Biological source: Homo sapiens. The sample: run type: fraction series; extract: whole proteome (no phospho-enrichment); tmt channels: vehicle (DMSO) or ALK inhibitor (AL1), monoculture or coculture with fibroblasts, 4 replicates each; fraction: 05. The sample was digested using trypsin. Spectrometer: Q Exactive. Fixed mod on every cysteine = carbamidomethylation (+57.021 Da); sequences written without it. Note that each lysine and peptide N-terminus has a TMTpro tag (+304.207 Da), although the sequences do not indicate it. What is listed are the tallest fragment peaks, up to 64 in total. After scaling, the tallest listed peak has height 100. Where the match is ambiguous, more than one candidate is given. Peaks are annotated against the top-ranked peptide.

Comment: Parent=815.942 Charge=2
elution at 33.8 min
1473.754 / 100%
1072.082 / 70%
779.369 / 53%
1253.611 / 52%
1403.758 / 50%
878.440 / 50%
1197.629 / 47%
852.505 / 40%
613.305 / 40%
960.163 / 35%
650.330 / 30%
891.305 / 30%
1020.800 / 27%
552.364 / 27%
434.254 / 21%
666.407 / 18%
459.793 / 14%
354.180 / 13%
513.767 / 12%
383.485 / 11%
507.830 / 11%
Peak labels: 779.369 is b_4; 878.440 is b_5; 1197.629 is y_8; 852.505 is y_5; 650.330 is b_3; 552.364 is y_2; 434.254 is b_1; 666.407 is y_3
Shortlist: {"ETDEVSNTK": "confident"}
PTMs: only the fixed ones | Bonds covered: 6 of 8 | From protein: Protein PRRC2C (PRRC2C, Q9Y520) | Position in protein: 366-374